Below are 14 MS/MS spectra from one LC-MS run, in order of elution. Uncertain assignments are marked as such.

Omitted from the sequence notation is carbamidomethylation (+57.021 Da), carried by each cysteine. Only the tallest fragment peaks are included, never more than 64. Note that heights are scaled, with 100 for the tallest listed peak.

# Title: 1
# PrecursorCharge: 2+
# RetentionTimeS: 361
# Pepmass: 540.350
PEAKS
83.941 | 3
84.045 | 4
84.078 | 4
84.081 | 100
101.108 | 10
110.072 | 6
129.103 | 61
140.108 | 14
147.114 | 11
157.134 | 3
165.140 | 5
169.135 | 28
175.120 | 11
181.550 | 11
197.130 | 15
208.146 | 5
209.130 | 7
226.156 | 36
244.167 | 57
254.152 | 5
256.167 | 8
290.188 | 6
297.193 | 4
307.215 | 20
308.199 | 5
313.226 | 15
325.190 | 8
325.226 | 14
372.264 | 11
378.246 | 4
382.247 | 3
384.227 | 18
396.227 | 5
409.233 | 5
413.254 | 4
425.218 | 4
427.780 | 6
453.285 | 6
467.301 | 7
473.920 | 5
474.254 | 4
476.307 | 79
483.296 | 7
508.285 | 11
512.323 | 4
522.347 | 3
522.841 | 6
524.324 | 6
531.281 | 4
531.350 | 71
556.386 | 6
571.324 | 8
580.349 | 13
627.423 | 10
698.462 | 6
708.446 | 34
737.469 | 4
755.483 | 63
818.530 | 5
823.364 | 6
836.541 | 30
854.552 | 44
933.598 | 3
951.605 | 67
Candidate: KPVGAAK(prop)KPK
Confidence in the match: 90%
Matched intensity: 86%; Neutral mass: 1078.685 Da
Fragment matches: {"84.081": "imm K-NH3", "101.108": "a_1", "129.103": "y_1-H2O", "147.114": "y_1", "169.135": "internal PV-CO", "197.130": "internal PV", "208.146": "b_2-H2O", "209.130": "b_2-NH3", "226.156": "b_2", "244.167": "y_2", "254.152": "b_6-NH3^2", "256.167": "internal AK(prop)", "307.215": "b_3-H2O", "308.199": "b_3-NH3", "313.226": "internal K(prop)K", "325.190": "internal PVGA", "325.226": "b_3", "372.264": "y_3", "378.246": "y_7^2", "382.247": "b_4", "384.227": "internal GAAK(prop)", "396.227": "internal PVGAA", "427.780": "y_8^2", "453.285": "b_5", "467.301": "b_9^2", "476.307": "y_9^2", "524.324": "b_6", "531.350": "prec-H2O^2", "556.386": "y_4", "580.349": "internal PVGAAK(prop)", "627.423": "y_5", "698.462": "y_6", "708.446": "b_7", "755.483": "y_7", "818.530": "b_8-H2O", "836.541": "b_8", "854.552": "y_8", "933.598": "b_9", "951.605": "y_9"}

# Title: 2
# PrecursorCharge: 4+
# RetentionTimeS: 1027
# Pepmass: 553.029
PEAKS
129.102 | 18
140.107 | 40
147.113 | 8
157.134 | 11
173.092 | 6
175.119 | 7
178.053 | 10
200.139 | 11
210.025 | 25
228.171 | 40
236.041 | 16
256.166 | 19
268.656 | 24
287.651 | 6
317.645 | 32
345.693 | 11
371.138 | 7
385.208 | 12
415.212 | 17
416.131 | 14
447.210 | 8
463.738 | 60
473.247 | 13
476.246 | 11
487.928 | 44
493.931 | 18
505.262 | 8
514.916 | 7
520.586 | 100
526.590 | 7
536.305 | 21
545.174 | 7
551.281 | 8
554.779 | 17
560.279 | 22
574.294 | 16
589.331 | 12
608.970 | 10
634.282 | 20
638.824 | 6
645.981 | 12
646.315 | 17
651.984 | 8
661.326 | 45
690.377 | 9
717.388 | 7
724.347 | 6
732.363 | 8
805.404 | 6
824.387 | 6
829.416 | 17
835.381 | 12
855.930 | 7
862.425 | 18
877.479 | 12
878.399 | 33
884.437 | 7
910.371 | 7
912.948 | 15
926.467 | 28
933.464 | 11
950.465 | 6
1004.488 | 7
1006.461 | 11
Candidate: K(prop)AEGGGGGGRPGAPAAGDGKTEQK
Confidence in the match: 90%
Matched intensity: 23%; Neutral mass: 2208.087 Da
Fragment matches: {"129.102": "y_1-H2O", "147.113": "y_1", "157.134": "a_1", "228.171": "a_2", "256.166": "b_2", "345.693": "y_6^2", "385.208": "b_3", "505.262": "y_4", "551.281": "y_11^2", "554.779": "b_13^2", "608.970": "y_21^3", "638.824": "b_15^2", "651.984": "y_22^3", "690.377": "y_6", "805.404": "y_7", "855.930": "y_19^2", "862.425": "y_8", "884.437": "y_20^2", "912.948": "y_21^2", "933.464": "y_9"}

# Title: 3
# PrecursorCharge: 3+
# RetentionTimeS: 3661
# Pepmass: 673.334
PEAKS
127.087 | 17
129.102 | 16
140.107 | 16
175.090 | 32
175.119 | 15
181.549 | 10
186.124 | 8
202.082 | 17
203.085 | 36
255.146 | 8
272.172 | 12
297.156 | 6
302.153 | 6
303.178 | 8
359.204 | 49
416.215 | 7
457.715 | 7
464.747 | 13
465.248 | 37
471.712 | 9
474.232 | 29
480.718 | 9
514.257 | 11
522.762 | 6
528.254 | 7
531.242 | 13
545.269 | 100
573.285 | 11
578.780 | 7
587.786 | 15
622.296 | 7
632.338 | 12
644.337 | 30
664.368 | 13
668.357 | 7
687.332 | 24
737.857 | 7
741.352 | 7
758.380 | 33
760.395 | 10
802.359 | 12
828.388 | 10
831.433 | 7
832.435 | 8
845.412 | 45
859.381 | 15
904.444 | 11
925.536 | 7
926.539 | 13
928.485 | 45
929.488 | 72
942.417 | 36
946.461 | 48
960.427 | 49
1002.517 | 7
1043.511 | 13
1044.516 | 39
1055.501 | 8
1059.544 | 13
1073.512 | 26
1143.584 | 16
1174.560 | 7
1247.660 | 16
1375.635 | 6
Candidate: KGTEN(deam)GVNGTLTSNVADSPR
Confidence in the match: 98%
Matched intensity: 44%; Neutral mass: 2016.980 Da
Fragment matches: {"175.119": "y_1", "186.124": "b_2", "202.082": "internal SN", "255.146": "y_2-NH3", "272.172": "y_2", "359.204": "y_3", "416.215": "b_4", "471.712": "b_10-NH3^2", "474.232": "y_4", "528.254": "b_11-NH3^2", "531.242": "b_5", "545.269": "y_5", "578.780": "b_12-NH3^2", "622.296": "b_13-NH3^2", "644.337": "y_6", "687.332": "b_7", "741.352": "y_7-NH3", "758.380": "y_7", "828.388": "y_8-NH3", "845.412": "y_8", "942.417": "b_10-NH3", "946.461": "y_9", "1055.501": "b_11-NH3", "1059.544": "y_10"}

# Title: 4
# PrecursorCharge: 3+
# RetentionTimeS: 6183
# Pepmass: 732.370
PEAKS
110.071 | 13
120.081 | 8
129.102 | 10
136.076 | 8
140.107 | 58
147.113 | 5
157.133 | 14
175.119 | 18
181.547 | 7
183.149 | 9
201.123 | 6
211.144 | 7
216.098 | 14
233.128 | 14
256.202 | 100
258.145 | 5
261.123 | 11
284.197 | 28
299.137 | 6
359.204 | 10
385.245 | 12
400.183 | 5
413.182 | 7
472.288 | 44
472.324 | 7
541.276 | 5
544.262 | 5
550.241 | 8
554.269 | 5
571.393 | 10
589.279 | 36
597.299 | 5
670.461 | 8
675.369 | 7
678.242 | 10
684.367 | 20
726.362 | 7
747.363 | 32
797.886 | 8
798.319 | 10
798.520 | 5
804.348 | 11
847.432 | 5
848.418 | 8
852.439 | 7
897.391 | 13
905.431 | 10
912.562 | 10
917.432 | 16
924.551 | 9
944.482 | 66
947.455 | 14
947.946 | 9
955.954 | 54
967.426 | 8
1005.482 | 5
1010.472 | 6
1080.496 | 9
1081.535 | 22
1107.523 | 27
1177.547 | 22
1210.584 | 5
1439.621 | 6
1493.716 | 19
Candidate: K(prop)VTNTTPWEHPYPDLPSR isolated at M+1
Confidence in the match: 75%
Neutral mass: 2194.088 Da (M+1 peak)
Fragment matches: {"110.071": "imm H", "136.076": "imm Y", "157.133": "a_1", "175.119": "y_1", "183.149": "internal LP-CO", "201.123": "internal VT", "211.144": "internal LP", "216.098": "internal TN", "233.128": "internal PY-CO", "256.202": "a_2", "261.123": "internal PY", "284.197": "b_2", "359.204": "y_3", "385.245": "b_3", "413.182": "internal PWE", "472.288": "y_4", "541.276": "y_9^2", "550.241": "internal PWEH", "684.367": "y_6", "726.362": "prec-NH3^3", "747.363": "y_12^2", "797.886": "y_13^2", "847.432": "y_7", "848.418": "y_14^2", "905.431": "y_15^2", "944.482": "y_8", "955.954": "y_16^2", "1005.482": "y_17^2", "1081.535": "y_9", "1210.584": "y_10", "1493.716": "y_12"}

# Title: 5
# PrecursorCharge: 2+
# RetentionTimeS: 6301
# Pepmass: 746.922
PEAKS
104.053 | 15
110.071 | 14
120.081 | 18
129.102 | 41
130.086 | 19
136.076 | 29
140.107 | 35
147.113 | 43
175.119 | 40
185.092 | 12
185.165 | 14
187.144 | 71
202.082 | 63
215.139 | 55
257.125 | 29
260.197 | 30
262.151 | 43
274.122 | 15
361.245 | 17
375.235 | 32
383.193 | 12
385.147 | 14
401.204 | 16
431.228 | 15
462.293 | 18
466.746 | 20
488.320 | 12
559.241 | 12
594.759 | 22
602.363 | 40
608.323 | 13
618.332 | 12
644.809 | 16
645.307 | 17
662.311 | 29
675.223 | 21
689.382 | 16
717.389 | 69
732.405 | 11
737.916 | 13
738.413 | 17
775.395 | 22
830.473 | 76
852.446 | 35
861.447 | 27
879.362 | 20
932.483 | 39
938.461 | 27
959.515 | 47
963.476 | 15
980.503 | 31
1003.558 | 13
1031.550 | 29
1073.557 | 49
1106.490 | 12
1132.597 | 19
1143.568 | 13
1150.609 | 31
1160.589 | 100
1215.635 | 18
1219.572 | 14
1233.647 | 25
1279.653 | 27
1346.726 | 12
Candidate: RDYLK(prop)EAVTTLK
Confidence in the match: 90%
Matched intensity: 28%; Neutral mass: 1491.829 Da
Fragment matches: {"129.102": "y_1-H2O", "130.086": "y_1-NH3", "136.076": "imm Y", "147.113": "y_1", "260.197": "y_2", "361.245": "y_3", "401.204": "internal EAVT", "431.228": "b_6^2", "462.293": "y_4", "466.746": "b_7^2", "608.323": "b_10-H2O^2", "732.405": "b_5", "737.916": "prec-H2O^2", "738.413": "prec-NH3^2", "861.447": "b_6", "932.483": "b_7", "1003.558": "a_8", "1031.550": "b_8", "1132.597": "b_9", "1215.635": "b_10-H2O", "1233.647": "b_10", "1346.726": "b_11"}

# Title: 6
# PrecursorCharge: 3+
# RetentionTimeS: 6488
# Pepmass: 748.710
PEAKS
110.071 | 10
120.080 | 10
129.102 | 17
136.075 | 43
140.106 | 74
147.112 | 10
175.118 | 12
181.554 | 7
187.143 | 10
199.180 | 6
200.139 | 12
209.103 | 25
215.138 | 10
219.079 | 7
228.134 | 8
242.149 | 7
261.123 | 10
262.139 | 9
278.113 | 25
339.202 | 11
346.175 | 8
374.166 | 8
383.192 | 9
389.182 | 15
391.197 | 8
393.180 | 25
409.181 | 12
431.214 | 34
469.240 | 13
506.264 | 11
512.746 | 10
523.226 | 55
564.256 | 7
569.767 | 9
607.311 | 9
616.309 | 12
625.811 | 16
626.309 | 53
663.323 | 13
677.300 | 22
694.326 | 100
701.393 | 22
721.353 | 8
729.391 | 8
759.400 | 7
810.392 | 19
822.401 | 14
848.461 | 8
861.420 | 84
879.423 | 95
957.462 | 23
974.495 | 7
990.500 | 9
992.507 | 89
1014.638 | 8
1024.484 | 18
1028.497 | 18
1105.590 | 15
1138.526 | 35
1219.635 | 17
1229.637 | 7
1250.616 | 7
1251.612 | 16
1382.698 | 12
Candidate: HAAENPGK(prop)YNILGTNTIMDK isolated at M+1
Confidence in the match: 90%
Matched intensity: 68%; Neutral mass: 2243.108 Da (M+1 peak)
Fragment matches: {"110.071": "imm H", "129.102": "y_1-H2O", "136.075": "imm Y", "147.112": "y_1", "187.143": "internal TI-CO", "200.139": "internal NI-CO", "209.103": "b_2", "215.138": "internal TI", "228.134": "internal NI", "242.149": "internal GK(prop)", "262.139": "y_2", "278.113": "internal YN", "339.202": "internal PGK(prop)", "374.166": "internal GTNT", "391.197": "internal YNI", "393.180": "y_3", "409.181": "b_4", "431.214": "b_8^2", "506.264": "y_4", "512.746": "b_9^2", "523.226": "b_5", "569.767": "b_10^2", "607.311": "y_5", "616.309": "internal PGK(prop)YN", "626.309": "b_11^2", "677.300": "b_7", "721.353": "y_6", "729.391": "internal PGK(prop)YNI", "810.392": "b_15-NH3^2", "822.401": "y_7", "861.420": "b_8", "879.423": "y_8", "974.495": "y_9-H2O", "992.507": "y_9", "1024.484": "b_9", "1105.590": "y_10", "1138.526": "b_10", "1219.635": "y_11", "1251.612": "b_11", "1382.698": "y_12"}

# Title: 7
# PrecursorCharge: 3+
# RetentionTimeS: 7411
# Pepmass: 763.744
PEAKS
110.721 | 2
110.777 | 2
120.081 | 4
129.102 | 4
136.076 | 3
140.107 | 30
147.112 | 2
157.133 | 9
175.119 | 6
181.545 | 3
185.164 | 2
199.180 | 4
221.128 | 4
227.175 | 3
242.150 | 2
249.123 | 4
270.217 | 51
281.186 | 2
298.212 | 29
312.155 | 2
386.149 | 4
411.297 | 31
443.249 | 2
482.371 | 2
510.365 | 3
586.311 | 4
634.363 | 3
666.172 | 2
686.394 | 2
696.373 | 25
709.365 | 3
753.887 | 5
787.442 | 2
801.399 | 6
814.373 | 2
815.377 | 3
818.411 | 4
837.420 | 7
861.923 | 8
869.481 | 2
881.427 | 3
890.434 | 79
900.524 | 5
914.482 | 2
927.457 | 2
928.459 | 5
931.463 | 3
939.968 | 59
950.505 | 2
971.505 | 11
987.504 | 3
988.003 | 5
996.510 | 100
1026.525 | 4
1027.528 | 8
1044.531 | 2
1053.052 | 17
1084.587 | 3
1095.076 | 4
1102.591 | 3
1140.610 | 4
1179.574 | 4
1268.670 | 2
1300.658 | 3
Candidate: K(prop)LLVGSEDYGRDLTGVQNLR
Confidence in the match: 90%
Matched intensity: 75%; Neutral mass: 2288.210 Da
Fragment matches: {"136.076": "imm Y", "157.133": "a_1", "175.119": "y_1", "199.180": "internal LL-CO", "227.175": "internal LL", "270.217": "a_2", "281.186": "b_2-NH3", "298.212": "b_2", "411.297": "b_3", "482.371": "a_4", "510.365": "b_4", "686.394": "y_6", "696.373": "y_12^2", "753.887": "y_13^2", "787.442": "y_7", "818.411": "y_14^2", "861.923": "y_15^2", "881.427": "y_16-H2O^2", "890.434": "y_16^2", "900.524": "y_8", "931.463": "y_17-NH3^2", "939.968": "y_17^2", "987.504": "y_18-H2O^2", "988.003": "y_18-NH3^2", "996.510": "y_18^2", "1044.531": "b_9-NH3", "1053.052": "y_19^2"}

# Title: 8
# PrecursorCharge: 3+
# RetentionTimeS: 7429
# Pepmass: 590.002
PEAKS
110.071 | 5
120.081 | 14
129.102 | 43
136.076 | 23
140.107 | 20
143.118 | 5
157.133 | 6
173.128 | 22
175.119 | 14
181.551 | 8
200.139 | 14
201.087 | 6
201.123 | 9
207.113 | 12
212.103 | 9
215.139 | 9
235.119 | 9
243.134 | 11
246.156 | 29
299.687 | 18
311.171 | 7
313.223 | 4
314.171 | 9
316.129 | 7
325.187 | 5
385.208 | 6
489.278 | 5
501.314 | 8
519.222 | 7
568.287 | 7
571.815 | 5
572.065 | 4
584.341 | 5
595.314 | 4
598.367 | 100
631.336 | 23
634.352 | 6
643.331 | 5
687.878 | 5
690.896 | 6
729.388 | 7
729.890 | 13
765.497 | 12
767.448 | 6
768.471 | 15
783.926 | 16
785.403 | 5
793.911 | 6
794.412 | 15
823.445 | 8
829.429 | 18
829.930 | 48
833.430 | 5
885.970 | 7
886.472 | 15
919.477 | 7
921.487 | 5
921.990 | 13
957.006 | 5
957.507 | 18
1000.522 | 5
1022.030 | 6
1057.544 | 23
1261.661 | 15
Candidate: AYPHVFTK(prop)GIPNVLR
Confidence in the match: 90%
Matched intensity: 33%; Neutral mass: 1766.984 Da
Fragment matches: {"110.071": "imm H", "120.081": "imm F", "136.076": "imm Y", "175.119": "y_1", "207.113": "a_2", "299.687": "y_5^2", "311.171": "internal PNV", "325.187": "internal IPN", "501.314": "y_4", "568.287": "b_5", "598.367": "y_5", "767.448": "y_13^2", "768.471": "y_7", "1000.522": "b_8", "1057.544": "b_9"}

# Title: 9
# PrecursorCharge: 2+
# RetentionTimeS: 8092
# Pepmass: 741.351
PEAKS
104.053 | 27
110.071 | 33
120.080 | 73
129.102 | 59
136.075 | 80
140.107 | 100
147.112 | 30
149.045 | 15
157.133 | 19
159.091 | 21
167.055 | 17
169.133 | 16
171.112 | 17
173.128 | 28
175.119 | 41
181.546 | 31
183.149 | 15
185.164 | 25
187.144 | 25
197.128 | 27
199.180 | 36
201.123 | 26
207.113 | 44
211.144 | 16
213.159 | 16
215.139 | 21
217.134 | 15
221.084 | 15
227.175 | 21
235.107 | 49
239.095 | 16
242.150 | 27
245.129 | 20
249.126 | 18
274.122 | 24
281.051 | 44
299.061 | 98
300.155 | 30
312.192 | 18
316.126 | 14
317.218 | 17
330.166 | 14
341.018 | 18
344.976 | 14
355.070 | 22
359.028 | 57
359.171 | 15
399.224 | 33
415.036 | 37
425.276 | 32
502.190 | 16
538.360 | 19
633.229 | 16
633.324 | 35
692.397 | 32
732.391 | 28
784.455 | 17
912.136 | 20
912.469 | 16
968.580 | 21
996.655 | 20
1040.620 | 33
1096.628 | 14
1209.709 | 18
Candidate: SFVDK(prop)VGESNNMV
Confidence in the match: 40%
Neutral mass: 1480.687 Da
Fragment matches: {"104.053": "imm M", "120.080": "imm F", "207.113": "a_2", "235.107": "b_2", "249.126": "y_2", "633.324": "b_5", "732.391": "b_6"}

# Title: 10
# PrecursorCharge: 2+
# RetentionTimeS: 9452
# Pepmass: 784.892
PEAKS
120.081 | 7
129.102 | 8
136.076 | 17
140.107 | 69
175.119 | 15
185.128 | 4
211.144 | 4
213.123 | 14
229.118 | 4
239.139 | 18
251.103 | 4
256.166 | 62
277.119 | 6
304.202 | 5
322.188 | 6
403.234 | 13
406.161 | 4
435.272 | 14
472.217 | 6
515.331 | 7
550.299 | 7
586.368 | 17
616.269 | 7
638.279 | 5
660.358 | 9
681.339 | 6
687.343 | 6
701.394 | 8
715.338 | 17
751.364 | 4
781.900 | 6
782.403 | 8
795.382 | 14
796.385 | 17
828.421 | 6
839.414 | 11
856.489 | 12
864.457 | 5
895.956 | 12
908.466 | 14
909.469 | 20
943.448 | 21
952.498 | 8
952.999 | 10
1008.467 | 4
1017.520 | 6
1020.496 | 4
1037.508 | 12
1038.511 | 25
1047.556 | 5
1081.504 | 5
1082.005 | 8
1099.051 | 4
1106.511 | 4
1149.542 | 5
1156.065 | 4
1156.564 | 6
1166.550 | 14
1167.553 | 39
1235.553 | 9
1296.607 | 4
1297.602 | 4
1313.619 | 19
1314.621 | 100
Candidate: AK(prop)FEELNMDLFR
Confidence in the match: 90%
Matched intensity: 28%; Neutral mass: 1567.769 Da
Fragment matches: {"120.081": "imm F", "175.119": "y_1", "239.139": "b_2-NH3", "256.166": "b_2", "322.188": "y_2", "403.234": "b_3", "406.161": "internal FEE", "435.272": "y_3", "550.299": "y_4", "681.339": "y_5", "795.382": "y_6", "908.466": "y_7", "1037.508": "y_8", "1166.550": "y_9", "1313.619": "y_10"}

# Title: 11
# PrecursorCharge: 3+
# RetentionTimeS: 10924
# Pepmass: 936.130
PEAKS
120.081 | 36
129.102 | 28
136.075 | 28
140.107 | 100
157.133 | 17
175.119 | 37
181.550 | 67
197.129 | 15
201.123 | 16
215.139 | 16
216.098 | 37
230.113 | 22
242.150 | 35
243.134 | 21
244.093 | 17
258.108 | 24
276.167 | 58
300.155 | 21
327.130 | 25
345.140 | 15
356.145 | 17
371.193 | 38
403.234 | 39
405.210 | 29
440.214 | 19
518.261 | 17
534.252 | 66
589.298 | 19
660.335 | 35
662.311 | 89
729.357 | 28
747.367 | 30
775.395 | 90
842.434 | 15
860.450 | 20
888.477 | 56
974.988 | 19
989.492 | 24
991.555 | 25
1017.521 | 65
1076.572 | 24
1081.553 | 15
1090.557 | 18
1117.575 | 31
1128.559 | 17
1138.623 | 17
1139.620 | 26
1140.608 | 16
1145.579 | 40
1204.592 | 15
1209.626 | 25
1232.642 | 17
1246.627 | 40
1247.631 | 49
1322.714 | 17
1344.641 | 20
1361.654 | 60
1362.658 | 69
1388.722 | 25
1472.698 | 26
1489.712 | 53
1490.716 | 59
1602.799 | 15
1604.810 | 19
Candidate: FAK(prop)DAASLESQLQDTQELLQEETR
Confidence in the match: 90%
Matched intensity: 71%; Neutral mass: 2805.368 Da
Fragment matches: {"120.081": "imm F", "175.119": "y_1", "201.123": "internal SL", "215.139": "internal LE-CO", "216.098": "internal SQ", "230.113": "internal TQ", "242.150": "internal QL", "243.134": "internal LE", "244.093": "internal QD", "258.108": "internal QE", "276.167": "y_2", "300.155": "internal K(prop)D", "327.130": "internal ESQ-H2O", "345.140": "internal ESQ", "371.193": "internal AK(prop)D", "403.234": "b_3", "405.210": "y_3", "518.261": "b_4", "534.252": "y_4", "589.298": "b_5", "660.335": "b_6", "662.311": "y_5", "729.357": "b_7-H2O", "747.367": "b_7", "775.395": "y_6", "842.434": "b_8-H2O", "860.450": "b_8", "888.477": "y_7", "989.492": "b_9", "1017.521": "y_8", "1128.559": "y_9-NH3", "1145.579": "y_9", "1204.592": "b_11", "1246.627": "y_10", "1247.631": "y_10 M+1", "1361.654": "y_11", "1362.658": "y_11 M+1", "1472.698": "y_12-NH3", "1489.712": "y_12", "1490.716": "y_12 M+1", "1602.799": "y_13"}

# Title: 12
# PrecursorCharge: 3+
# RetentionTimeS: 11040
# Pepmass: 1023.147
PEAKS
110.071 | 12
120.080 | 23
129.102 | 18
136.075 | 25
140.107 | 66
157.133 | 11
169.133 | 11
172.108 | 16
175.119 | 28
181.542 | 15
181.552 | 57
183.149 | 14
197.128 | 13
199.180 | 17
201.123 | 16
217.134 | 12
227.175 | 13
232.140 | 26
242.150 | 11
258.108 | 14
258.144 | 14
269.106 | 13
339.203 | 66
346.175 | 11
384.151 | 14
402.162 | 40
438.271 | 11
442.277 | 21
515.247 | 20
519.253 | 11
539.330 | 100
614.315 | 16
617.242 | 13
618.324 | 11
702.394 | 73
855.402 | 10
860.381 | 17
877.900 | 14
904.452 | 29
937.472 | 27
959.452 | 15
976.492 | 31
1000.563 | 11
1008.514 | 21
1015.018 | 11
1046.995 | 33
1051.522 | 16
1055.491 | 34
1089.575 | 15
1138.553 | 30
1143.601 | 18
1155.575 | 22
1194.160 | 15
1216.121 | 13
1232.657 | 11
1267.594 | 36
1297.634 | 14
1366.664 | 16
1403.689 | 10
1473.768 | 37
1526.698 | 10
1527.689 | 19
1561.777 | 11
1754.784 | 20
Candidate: SGDAAIVDM(ox)VPGK(prop)PMCVESFSDYPPLGR
Confidence in the match: 45%
Other possibilities: SGDAAIVDMVP(ox)GK(prop)PMCVESFSDYPPLGR (25%); SGDAAIVDMVPGK(prop)PM(ox)CVESFSDYPPLGR (20%)
The site of the modification is ambiguous.
Neutral mass: 3066.419 Da
Fragment matches for the first candidate: {"120.080": "imm F", "136.075": "imm Y", "169.133": "internal VP-CO", "175.119": "y_1", "197.128": "internal VP", "232.140": "y_2", "242.150": "internal GK(prop)", "258.108": "internal DAA", "339.203": "internal PGK(prop)", "384.151": "b_5-H2O", "402.162": "b_5", "438.271": "internal VPGK(prop)", "442.277": "y_4", "515.247": "b_6", "539.330": "y_5", "614.315": "b_7", "617.242": "internal PMCVE", "702.394": "y_6", "877.900": "y_15^2", "904.452": "y_8", "1046.995": "y_18^2", "1051.522": "y_9", "1138.553": "y_10", "1267.594": "y_11", "1366.664": "y_12", "1526.698": "y_13", "1754.784": "y_15"}

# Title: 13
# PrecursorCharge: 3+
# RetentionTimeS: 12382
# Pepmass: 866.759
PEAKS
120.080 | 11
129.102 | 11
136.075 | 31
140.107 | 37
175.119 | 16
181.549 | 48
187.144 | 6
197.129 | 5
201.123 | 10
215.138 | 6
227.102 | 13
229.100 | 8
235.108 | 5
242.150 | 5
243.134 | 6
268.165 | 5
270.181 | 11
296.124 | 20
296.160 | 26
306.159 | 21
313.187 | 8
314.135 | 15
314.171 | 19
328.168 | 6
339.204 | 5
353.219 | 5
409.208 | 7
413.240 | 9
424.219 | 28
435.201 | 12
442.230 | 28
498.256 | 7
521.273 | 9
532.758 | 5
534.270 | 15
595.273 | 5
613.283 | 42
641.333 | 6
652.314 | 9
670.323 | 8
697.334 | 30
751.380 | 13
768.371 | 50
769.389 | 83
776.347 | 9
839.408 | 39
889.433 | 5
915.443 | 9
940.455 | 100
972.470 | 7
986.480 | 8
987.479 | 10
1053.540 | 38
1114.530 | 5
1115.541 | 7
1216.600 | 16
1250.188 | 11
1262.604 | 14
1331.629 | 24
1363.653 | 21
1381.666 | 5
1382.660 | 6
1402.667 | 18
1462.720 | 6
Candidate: EK(prop)QPMVPESLADYITAAYVEMR isolated at M+1
Confidence in the match: 90%
Matched intensity: 76%; Neutral mass: 2597.255 Da (M+1 peak)
Fragment matches: {"136.075": "imm Y", "175.119": "y_1", "187.144": "internal IT-CO", "197.129": "internal VP", "201.123": "internal SL", "215.138": "internal IT", "227.102": "internal PE", "229.100": "internal PM", "235.108": "internal AY", "296.124": "internal PES-H2O", "296.160": "b_2-H2O", "306.159": "y_2", "313.187": "internal K(prop)Q", "314.135": "internal PES", "314.171": "b_2", "328.168": "internal PMV", "424.219": "b_3-H2O", "435.201": "y_3", "442.230": "b_3", "498.256": "internal PESLA", "521.273": "b_4-H2O", "532.758": "b_9-H2O^2", "534.270": "y_4", "613.283": "internal PESLAD", "652.314": "b_5-H2O", "670.323": "b_5", "697.334": "y_5", "751.380": "b_6-H2O", "768.371": "y_6", "769.389": "b_6", "839.408": "y_7", "940.455": "y_8", "1053.540": "y_9", "1216.600": "y_10", "1331.629": "y_11", "1363.653": "b_12-H2O", "1381.666": "b_12", "1382.660": "b_12 M+1", "1402.667": "y_12"}

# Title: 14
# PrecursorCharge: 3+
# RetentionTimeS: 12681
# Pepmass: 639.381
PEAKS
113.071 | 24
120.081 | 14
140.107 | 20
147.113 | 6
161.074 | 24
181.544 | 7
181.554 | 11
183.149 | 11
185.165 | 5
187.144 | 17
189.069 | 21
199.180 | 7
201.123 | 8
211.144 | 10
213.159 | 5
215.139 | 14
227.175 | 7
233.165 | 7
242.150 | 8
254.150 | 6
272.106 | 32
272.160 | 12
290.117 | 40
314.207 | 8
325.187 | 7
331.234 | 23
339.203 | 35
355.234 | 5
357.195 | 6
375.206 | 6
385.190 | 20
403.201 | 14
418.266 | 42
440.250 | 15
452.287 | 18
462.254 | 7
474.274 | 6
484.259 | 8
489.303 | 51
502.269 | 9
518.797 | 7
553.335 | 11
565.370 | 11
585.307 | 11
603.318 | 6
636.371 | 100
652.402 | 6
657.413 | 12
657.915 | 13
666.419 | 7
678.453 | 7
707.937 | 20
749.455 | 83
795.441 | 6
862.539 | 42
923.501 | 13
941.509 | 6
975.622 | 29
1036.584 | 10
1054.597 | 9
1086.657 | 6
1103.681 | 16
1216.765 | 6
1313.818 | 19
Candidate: GMTLVTPLQLLLFASK(prop)K
Confidence in the match: 90%
Matched intensity: 88%; Neutral mass: 1915.121 Da
Fragment matches: {"120.081": "imm F", "147.113": "y_1", "161.074": "a_2", "183.149": "internal PL-CO", "185.165": "internal LV-CO", "187.144": "internal TL-CO", "189.069": "b_2", "199.180": "internal LL-CO", "201.123": "y_3-NH3^2", "211.144": "internal PL", "213.159": "internal LV", "215.139": "internal TL", "227.175": "internal LL", "242.150": "internal LQ", "254.150": "internal SK(prop)-H2O", "272.106": "b_3-H2O", "272.160": "internal SK(prop)", "290.117": "b_3", "314.207": "y_2-NH3", "331.234": "y_2", "339.203": "internal PLQ", "355.234": "internal LQL", "375.206": "a_4", "385.190": "b_4-H2O", "403.201": "b_4", "418.266": "y_3", "440.250": "internal TPLQ", "452.287": "internal PLQL", "474.274": "a_5", "484.259": "b_5-H2O", "489.303": "y_4", "502.269": "b_5", "565.370": "internal PLQLL", "585.307": "b_6-H2O", "603.318": "b_6", "636.371": "y_5", "657.413": "y_11^2", "657.915": "y_11^2 M+1", "678.453": "internal PLQLLL", "707.937": "y_12^2", "749.455": "y_6", "795.441": "b_8-H2O", "862.539": "y_7", "923.501": "b_9-H2O", "941.509": "b_9", "975.622": "y_8", "1036.584": "b_10-H2O", "1054.597": "b_10", "1086.657": "y_9-NH3", "1103.681": "y_9", "1216.765": "y_10", "1313.818": "y_11"}

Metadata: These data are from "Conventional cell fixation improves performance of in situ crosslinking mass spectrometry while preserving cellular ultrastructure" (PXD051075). Species in the dataset: Escherichia coli and Homo sapiens. For digestion, trypsin was used. Fragmentation: HCD; instrument: Orbitrap Eclipse.